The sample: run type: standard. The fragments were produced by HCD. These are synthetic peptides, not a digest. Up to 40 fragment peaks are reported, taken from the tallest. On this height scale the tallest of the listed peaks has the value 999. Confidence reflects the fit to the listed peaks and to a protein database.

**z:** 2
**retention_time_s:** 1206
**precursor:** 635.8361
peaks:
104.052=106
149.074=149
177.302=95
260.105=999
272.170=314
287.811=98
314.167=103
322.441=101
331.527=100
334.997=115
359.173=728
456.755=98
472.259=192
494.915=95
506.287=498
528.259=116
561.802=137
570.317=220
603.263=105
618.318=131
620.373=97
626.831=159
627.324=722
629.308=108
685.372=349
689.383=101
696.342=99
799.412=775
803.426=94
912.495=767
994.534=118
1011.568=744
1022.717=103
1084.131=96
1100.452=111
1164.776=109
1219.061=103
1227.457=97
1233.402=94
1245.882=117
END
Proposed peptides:
1. MQVLNGNGGKPR: 0.99
Modifications: none
Monoisotopic mass: 1269.6612 Da
Mass error: -2.8 ppm
Cleavages seen: 6 of 11
Measured neutral mass: 1269.658 Da
Order not fixed by the main ion series: G6-K10, P11-R12
What each peak is:
- Imm-M, 104.052
- b2, 260.105
- y2, 272.170
- b3, 359.173
- y9²⁺, 456.755
- b4, 472.259
- y10²⁺, 506.287
- y11-NH3²⁺, 561.802
- y11²⁺, 570.317
- prec-H2O²⁺, 626.831
- prec-NH3²⁺, 627.324
- y7, 685.372
- y8, 799.412
- y9, 912.495
- y10-NH3, 994.534
- y10, 1011.568